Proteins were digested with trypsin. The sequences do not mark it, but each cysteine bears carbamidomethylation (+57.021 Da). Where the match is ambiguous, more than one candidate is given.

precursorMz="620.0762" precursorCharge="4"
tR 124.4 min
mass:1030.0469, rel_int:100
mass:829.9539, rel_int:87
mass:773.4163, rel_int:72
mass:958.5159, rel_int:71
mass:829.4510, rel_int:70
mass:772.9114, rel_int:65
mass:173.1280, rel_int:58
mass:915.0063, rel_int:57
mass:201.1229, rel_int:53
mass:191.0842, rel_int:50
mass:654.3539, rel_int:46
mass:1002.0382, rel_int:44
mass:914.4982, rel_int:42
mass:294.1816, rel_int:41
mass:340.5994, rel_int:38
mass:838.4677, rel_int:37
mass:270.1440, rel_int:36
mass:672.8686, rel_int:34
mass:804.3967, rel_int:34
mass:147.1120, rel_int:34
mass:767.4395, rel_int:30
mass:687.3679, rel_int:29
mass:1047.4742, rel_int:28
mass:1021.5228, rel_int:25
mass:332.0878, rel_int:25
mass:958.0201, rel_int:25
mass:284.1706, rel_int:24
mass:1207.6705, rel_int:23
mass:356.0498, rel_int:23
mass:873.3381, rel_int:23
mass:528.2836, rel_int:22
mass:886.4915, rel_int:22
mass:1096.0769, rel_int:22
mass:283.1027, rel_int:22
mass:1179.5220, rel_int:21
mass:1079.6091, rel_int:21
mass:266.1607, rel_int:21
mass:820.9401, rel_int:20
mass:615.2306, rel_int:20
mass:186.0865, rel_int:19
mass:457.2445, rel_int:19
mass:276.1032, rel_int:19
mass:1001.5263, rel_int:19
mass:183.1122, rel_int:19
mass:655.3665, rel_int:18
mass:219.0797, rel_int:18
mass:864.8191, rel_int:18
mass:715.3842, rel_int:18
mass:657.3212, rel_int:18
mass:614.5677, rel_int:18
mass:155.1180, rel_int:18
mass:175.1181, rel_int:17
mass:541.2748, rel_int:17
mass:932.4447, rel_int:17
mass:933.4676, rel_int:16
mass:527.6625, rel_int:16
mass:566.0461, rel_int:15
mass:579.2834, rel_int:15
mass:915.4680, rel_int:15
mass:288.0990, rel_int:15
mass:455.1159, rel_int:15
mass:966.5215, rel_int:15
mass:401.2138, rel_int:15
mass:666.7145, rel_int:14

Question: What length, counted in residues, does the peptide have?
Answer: The peptide has 23 residues.

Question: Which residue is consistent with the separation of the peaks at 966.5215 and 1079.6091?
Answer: A difference of 113.0876 is observed; it matches leucine or isoleucine (L/I), residue mass 113.0841.

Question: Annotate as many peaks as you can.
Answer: 147.1120 -> y1; 284.1706 -> y2; 541.2748 -> y4; 654.3539 -> y5; 767.4395 -> y6; 838.4677 -> y7; 966.5215 -> y8; 1079.6091 -> y9; 1207.6705 -> y10; 672.8686 -> y11^2; 772.9114 -> y13^2; 829.4510 -> y14^2; 914.4982 -> y16^2; 958.0201 -> y17^2; 1001.5263 -> y18^2; 1030.0469 -> y19^2; 201.1229 -> b2; 933.4676 -> b10; 266.1607 -> y2-H2O; 820.9401 -> y14-NH3^2; 1021.5228 -> y19-NH3^2; 183.1122 -> b2-H2O; 270.1440 -> b3-H2O; 915.4680 -> b10-H2O; 173.1280 -> a2; 191.0842 -> int. SM-CO; 219.0797 -> int. SM; 773.4163 -> y13^2 M+1; 829.9539 -> y14^2 M+1; 915.0063 -> y16^2 M+1

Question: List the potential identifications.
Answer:
  LSSMGSSGILAEHQLQALLQEHK 0.99

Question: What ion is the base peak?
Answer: m/z 1030.0469 is identified as y19^2, representing the last 19 residues (GSSGILAEHQLQALLQEHK), charge 2+.